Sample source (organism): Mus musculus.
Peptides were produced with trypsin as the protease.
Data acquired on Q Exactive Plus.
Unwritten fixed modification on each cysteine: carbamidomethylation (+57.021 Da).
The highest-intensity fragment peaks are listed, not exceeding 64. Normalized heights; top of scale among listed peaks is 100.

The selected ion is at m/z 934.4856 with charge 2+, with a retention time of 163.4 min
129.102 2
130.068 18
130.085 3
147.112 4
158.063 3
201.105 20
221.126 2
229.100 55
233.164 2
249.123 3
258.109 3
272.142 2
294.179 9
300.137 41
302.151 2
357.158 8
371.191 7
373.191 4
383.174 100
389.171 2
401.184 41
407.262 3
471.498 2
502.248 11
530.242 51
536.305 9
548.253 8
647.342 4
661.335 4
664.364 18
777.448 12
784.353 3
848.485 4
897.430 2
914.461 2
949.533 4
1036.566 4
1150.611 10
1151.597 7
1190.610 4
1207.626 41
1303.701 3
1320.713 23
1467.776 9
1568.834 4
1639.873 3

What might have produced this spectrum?
[Delta:H(2)C(2)]-MAATFIGNSTAIQELFK
Confidence: highly likely

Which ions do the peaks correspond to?
y1-H2O	129.10
a1	130.07
y1-NH3	130.09
y1	147.11
b1	158.06
a2	201.11
int. TF-CO	221.13
b2	229.10
int. TF	249.12
int. QE	258.11
a3	272.14
y2	294.18
b3	300.14
int. IQE	371.19
a4	373.19
b4-H2O	383.17
b4	401.18
y3	407.26
b5-H2O	530.24
y4	536.31
b5	548.25
y5-NH3	647.34
b6	661.34
y5	664.36
y6	777.45
y7	848.49
y8	949.53
y9	1036.57
y10	1150.61
y11-NH3	1190.61
y11	1207.63
y12	1320.71
y13	1467.78
y14	1568.83
y15	1639.87